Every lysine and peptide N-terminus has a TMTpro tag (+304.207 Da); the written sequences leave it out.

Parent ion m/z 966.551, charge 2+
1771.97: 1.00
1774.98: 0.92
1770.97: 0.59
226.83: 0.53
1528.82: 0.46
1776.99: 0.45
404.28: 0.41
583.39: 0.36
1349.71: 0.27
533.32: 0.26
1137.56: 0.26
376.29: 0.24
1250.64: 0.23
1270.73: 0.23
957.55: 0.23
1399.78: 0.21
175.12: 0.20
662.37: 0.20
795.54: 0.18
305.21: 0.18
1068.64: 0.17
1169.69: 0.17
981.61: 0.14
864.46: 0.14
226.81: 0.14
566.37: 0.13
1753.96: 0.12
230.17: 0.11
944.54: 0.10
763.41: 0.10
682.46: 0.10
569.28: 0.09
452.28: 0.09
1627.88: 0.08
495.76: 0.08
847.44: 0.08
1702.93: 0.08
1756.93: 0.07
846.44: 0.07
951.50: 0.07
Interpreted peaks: 1528.82 is y14; 404.28 is b1; 583.39 is y5; 1349.71 is b10; 533.32 is b2; 1137.56 is b8; 376.29 is a1; 1250.64 is b9; 1270.73 is y12; 957.55 is prec-H2O 2+; 1399.78 is y13; 175.12 is y1; 662.37 is b3; 795.54 is y7; 305.21 is tag ion; 1068.64 is y10; 1169.69 is y11; 981.61 is y9; 864.46 is b5; 566.37 is y5-NH3; 763.41 is b4; 682.46 is y6; 951.50 is b6
Match: VEETTSGEIVPVIVR, secure, 99%
Chemical formula: C79[13C]7H147N19[15N]2O28; Monoisotopic mass: 1931.0900 Da; Protein: TPM domain-containing protein (Bd1209, Q6MNN5); Protein positions: 23-37; Organism: Bdellovibrio bacteriovorus

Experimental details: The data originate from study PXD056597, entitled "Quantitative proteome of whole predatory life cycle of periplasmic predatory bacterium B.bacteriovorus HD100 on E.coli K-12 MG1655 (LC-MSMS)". Species sampled: Bdellovibrio bacteriovorus HD100. Recorded for this sample: strain: HD100 and K-12 MG1655; material: cell pellet; genotype: wild type; medium: Ca/HEPES buffer. Enzyme: trypsin. Data acquired on Orbitrap Fusion Lumos.